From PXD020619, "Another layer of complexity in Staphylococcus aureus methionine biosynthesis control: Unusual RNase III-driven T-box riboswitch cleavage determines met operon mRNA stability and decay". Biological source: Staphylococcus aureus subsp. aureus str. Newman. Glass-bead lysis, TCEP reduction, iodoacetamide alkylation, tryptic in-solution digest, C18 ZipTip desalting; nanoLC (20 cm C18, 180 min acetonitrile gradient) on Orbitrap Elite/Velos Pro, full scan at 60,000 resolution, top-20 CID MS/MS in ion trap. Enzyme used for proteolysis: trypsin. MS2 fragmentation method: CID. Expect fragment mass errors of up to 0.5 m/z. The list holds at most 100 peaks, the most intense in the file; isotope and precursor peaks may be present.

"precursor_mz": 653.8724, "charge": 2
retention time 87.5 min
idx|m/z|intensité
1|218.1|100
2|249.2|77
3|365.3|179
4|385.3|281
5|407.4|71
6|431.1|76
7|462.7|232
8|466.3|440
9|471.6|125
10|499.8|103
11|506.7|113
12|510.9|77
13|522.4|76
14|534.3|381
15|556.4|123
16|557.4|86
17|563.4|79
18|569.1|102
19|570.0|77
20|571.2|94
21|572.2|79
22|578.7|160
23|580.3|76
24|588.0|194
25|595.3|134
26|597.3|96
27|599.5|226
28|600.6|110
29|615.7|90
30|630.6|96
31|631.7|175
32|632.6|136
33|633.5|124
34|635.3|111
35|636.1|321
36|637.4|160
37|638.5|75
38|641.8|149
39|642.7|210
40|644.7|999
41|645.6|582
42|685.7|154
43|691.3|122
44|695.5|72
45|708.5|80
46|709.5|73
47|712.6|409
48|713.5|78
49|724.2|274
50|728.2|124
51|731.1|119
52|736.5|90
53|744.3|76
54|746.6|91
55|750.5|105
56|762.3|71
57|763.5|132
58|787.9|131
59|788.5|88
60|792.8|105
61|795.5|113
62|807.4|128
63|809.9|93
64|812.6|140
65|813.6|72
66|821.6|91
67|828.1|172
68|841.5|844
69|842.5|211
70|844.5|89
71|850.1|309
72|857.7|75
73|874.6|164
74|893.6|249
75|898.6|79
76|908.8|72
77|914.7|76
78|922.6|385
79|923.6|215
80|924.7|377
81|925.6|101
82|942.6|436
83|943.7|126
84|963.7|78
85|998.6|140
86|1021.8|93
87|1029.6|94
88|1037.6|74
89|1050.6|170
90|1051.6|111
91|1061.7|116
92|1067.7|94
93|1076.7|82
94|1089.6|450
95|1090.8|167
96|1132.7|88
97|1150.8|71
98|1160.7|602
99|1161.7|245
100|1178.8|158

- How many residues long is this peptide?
  It has 11 residues.

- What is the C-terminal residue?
  K, that is, lysine.

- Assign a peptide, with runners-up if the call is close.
  RIDTIIETFAK - 0.99

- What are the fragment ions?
  y2: 218.1
y3: 365.3
b3: 385.3
y4: 466.3
y5: 595.3
b5: 599.5
b5 13C: 600.6
precursor-H2O 2+: 644.7
b6-NH3: 695.5
y6: 708.5
b6: 712.6
b6 13C: 713.5
y7: 821.6
b7: 841.5
b7 13C: 842.5
a8: 914.7
y8: 922.6
y8 13C: 923.6
b8-H2O: 924.7
b8-H2O 13C: 925.6
b8: 942.6
b8 13C: 943.7
y9: 1037.6
b9: 1089.6
b9 13C: 1090.8
y10-H2O or a10: 1132.7
y10: 1150.8
b10: 1160.7
b10 13C: 1161.7

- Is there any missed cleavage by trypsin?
  1, on the C-terminal side of R1.

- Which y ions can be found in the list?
  y2, y3, y4, y5, y6, y7, y8, y9 and y10.

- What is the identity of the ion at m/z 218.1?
  The signal at m/z 218.1 is annotated y2: the last 2 residues (AK), charge 1+.